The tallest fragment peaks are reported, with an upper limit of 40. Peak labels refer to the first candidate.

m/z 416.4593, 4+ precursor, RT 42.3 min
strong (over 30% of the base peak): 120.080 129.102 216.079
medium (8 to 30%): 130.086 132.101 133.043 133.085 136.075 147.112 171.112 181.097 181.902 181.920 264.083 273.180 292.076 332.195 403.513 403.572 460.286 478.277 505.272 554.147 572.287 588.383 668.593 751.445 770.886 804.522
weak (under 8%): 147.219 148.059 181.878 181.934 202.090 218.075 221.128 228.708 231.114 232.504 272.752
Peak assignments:
120.080,imm F
129.102,y1-18
130.086,y1-17
133.043,a1
136.075,imm Y
147.112,y1
264.083,a2
292.076,b2
332.195,y3
460.286,y4
505.272,y8-17^2
588.383,y5
751.445,y6
Proposed sequence: C[Carbamidomethyl]MPTFQFYKKGQK, 99%
Modified residues: carbamidomethylation on C1; Theoretical neutral mass: 1661.8058 Da; Mass error: +1.4 ppm; Share of listed intensity explained: 52%; Measured neutral mass: 1661.808 Da

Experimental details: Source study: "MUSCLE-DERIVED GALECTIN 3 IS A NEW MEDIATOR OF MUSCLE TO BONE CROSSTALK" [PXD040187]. The sample was obtained from Mus musculus. Protein digestion was performed with trypsin. MS used: Q Exactive.